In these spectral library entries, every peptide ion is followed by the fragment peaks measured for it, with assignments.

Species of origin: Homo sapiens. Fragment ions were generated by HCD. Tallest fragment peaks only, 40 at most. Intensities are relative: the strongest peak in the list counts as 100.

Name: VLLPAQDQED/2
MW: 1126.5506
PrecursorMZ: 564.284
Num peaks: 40
133.062 4
134.045 23 y1
169.098 5 internal PA
185.166 47 a2
186.124 4
213.161 100 b2
227.067 8
241.084 5
244.094 14 internal QD
245.078 33 y2-H2O
263.089 8 y2
281.223 4
297.157 31 internal PAQ
326.245 14 b3
355.125 5
356.110 7
372.155 4 internal QDQ
373.136 10 y3-H2O
395.157 5
396.227 3
410.239 4 internal LPAQ
412.184 34 internal PAQD
429.210 10
471.137 4
489.149 4 y4-NH3
509.309 7
523.216 5
525.267 4
540.244 17 internal PAQDQ
622.391 6 b6
634.240 4 y5
652.258 7
653.341 4
669.286 19 internal PAQDQE
782.368 4
784.311 7 y7-H2O
785.302 9 y7-NH3
802.325 36 y7
865.479 6 b8
915.406 5 y8
Posterior probability: 99%

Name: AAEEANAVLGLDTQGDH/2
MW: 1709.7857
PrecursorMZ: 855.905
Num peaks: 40
120.081 4
143.082 15 b2
156.078 10 y1
201.088 6 internal AE
259.094 10 internal EE
271.104 4 y2
272.125 16 b3
294.951 6
312.121 5 internal AEE-H2O
328.126 11 y3
330.130 18 internal AEE
401.169 30 b4
439.157 4 y4-NH3
472.206 11 b5
551.224 4
557.233 21 y5
558.322 3
569.226 14 b6-NH3
580.518 3
586.247 11 b6
640.264 12 b7-NH3
657.289 23 b7
658.280 5
672.260 28 y6
711.334 12 y14-H2O++
738.355 4 b8-H2O
739.330 5 b8-NH3
756.350 4 b8
785.342 6 y7
837.401 13
842.366 100 y8
842.526 4
844.361 4
937.446 4 y9-H2O
955.453 81 y9
1054.519 42 y10
1125.562 18 y11
1232.615 5
1239.612 25 y12
1310.637 17 y13
Posterior probability: 99%

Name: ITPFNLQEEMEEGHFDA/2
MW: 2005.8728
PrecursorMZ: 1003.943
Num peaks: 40
110.072 21 imm(H)
120.081 14 imm(F)
187.144 32 a2
215.139 23 b2
217.134 45 internal PF-CO
245.129 47 internal PF
359.171 86 internal PFN
444.261 21
472.256 34 internal PFNL
489.210 16 y4
546.231 24 y5
556.280 13 b5-NH3
573.304 11 b5
583.288 14
600.311 19 internal PFNLQ
675.270 19 y6
707.311 14
721.302 20
795.349 13
804.313 17 y7
852.355 16
852.858 26
887.876 11 y15-H2O++
888.365 22 y15-NH3++
888.864 27 y15-NH3++ isotope
896.880 82 y15++
897.380 100 y15++ isotope
935.357 17 y8
947.908 15
1046.391 11 y9-H2O
1064.400 23 y9
1193.446 39 y10
1304.495 24
1305.481 23
1321.508 25 y11
1434.583 17 y12
1435.582 18 y12 isotope
1548.630 25 y13
1696.700 11
1793.775 15
Posterior probability: 99%